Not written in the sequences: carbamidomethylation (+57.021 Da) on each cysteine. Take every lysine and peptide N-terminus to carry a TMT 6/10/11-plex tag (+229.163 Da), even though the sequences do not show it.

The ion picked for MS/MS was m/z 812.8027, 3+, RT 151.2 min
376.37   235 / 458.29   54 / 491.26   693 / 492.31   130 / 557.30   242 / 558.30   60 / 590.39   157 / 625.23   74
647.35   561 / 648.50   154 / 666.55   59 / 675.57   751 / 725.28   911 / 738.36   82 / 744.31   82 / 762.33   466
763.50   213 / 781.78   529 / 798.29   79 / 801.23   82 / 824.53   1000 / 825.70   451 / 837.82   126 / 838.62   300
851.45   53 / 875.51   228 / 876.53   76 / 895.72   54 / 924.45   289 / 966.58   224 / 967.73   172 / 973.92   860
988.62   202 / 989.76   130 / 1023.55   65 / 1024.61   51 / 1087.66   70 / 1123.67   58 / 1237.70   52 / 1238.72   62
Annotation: 376.37 (y1 +K); 491.26 (y2 +D); 590.39 (y3 +V); 647.35 (y4 +G); 762.33 (y5 +D); 875.51 (y6 +L); 988.62 (y7 +L); 1087.66 (y8 +V); 458.29 (b2 +VE); 557.30 (b3 +V); 824.53 (b6 +PAV); 675.57 (b11^2+); 781.78 (b13^2+ +VL); 837.82 (b14^2+ +L); 895.72 (b15^2+ +D); 924.45 (b16^2+ +G); 973.92 (b17^2+ +V); 744.31 (y5-H2O); 666.55 (b11-H2O^2+); 725.28 (b12^2+ or b5); 492.31 (y2 13C); 558.30 (b3 13C); 648.50 (y4 13C); 763.50 (y5 13C); 825.70 (b6 13C); 876.53 (y6 13C); 989.76 (y7 13C)
Proposed peptide: VEVPAVPAGNWVLLDGVDK [0.99]
Elemental formula: C107[13C]8H184N24[15N]2O31
Theoretical neutral mass: 2435.3830 Da
Precursor mass error: +1.3 ppm
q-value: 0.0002
From protein: Small nuclear ribonucleoprotein component (PAPYR_3939, A0ABQ8UKZ9)
Location: 584-602
Protein's organism: Paratrimastix pyriformis
Measured neutral mass: 2435.386 Da
Order not shown by the fragments: V1-E2, P4-V6, P7-W11

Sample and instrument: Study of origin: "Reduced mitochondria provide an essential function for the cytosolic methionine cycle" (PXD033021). Sample from Paratrimastix pyriformis. Conditions of this sample: material: cells; tmt channels: differential centrifugation subcellular fractions (LOPIT). Protease used: trypsin. Fragment spectra were generated by CID and measured on Orbitrap Fusion. Low-resolution MS/MS; allow 0.5 m/z on fragment masses.